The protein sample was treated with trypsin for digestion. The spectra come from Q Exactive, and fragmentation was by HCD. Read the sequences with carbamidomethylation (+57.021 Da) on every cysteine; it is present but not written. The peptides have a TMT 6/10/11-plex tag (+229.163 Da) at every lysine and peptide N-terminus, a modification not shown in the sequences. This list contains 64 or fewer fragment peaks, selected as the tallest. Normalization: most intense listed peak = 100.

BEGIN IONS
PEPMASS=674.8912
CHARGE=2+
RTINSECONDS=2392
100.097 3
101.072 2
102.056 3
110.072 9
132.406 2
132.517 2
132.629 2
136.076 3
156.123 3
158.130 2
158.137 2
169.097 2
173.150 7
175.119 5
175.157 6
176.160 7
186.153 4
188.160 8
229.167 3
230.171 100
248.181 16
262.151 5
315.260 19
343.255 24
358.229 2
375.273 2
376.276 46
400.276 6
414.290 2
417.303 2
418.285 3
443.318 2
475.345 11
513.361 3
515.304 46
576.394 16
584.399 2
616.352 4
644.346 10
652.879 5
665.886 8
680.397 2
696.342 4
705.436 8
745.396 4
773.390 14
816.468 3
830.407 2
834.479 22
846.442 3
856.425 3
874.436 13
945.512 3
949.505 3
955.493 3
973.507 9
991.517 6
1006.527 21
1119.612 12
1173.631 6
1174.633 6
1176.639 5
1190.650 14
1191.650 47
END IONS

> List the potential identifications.
LGDEETVK (prob. 99%)

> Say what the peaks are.
102.056 E immonium | 230.171 intact tag | 315.260 a1 | 343.255 b1 | 376.276 y1 | 400.276 b2 | 475.345 y2 | 515.304 b3 | 576.394 y3 | 616.352 a4 | 644.346 b4 | 665.886 precursor-H2O 2+ | 705.436 y4 | 745.396 a5 | 773.390 b5 | 816.468 y5-H2O | 834.479 y5 | 846.442 a6 | 856.425 b6-H2O | 874.436 b6 | 945.512 a7 | 949.505 y6 | 955.493 b7-H2O | 973.507 b7 | 1006.527 y7

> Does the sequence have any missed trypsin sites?
It has none.